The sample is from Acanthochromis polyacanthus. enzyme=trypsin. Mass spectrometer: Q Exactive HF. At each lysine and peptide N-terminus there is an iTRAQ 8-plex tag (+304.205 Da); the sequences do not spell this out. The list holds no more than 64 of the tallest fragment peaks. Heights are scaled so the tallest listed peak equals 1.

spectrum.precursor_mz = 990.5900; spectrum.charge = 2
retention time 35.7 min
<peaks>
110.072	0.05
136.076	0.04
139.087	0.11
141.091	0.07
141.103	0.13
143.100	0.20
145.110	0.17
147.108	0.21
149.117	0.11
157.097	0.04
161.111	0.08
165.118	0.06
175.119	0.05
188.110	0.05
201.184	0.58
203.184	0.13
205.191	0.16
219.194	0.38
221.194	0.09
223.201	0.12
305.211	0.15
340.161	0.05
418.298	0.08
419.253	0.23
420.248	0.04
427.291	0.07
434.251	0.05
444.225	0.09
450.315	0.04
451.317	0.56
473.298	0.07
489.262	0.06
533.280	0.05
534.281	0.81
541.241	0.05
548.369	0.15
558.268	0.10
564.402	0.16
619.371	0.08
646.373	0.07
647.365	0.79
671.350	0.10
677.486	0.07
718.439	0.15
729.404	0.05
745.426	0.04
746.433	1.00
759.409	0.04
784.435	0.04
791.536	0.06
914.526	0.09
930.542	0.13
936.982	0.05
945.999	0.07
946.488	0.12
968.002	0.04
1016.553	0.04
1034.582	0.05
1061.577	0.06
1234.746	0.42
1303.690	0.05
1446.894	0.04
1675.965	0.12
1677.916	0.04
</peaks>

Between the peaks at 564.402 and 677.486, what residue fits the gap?
Observed difference: 113.084. Matching residue: leucine or isoleucine (L/I). Residue mass: 113.084.

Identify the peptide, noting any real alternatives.
NDLVPAFQNLLK
Assignment confidence: 99%

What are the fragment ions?
451.317 y1
564.402 y2
677.486 y3
1234.746 y8
1446.894 y10
419.253 b1
534.281 b2
647.365 b3
746.433 b4
914.526 b6
1303.690 b9
729.404 b4-NH3
619.371 a3
718.439 a4
444.225 internal PAFQ
558.268 internal PAFQN
671.350 internal PAFQNL
305.211 intact tag

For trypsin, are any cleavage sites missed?
None present.

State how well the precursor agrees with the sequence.
Expected m/z 990.5905; deviation -0.5 ppm.

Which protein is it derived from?
Protein phosphatase 2, regulatory subunit A, beta a (A0A3Q1FN29), residues 281 to 292; the same sequence is also encoded elsewhere (other genes: 1).

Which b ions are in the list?
b1, b2, b3, b4, b6 and b9.